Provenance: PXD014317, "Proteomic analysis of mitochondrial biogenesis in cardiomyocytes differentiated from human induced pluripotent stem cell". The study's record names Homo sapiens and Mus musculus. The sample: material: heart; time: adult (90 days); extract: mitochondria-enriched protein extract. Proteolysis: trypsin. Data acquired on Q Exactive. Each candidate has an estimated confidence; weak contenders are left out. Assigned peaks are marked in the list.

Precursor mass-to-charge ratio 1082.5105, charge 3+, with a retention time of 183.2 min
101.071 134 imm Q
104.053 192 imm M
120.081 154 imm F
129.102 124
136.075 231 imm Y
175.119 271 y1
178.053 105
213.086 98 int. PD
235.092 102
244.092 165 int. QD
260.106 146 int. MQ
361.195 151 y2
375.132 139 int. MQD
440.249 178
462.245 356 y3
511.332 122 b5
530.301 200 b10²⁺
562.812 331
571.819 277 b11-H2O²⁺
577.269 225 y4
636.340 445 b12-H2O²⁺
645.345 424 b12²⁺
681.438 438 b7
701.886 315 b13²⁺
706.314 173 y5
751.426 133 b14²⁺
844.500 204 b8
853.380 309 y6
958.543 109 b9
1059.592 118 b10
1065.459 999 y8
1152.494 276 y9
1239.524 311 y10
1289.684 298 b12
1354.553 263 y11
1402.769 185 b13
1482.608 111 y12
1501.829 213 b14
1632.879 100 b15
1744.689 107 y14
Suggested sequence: RAVLAGIYNTTELVMMQDSSPDFEDTWR, 99%
PTMs: none
Formula: C141H217N37O47S2
Monoisotopic mass: 3244.5169 Da
Error: -2.2 ppm
Backbone bonds with an ion: 20 of 27
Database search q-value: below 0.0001
Source protein: Ubiquinone biosynthesis protein COQ9, mitochondrial (Coq9, Q8K1Z0)
Location: 239-266
Species: Mus musculus
Neutral mass: 3244.510 Da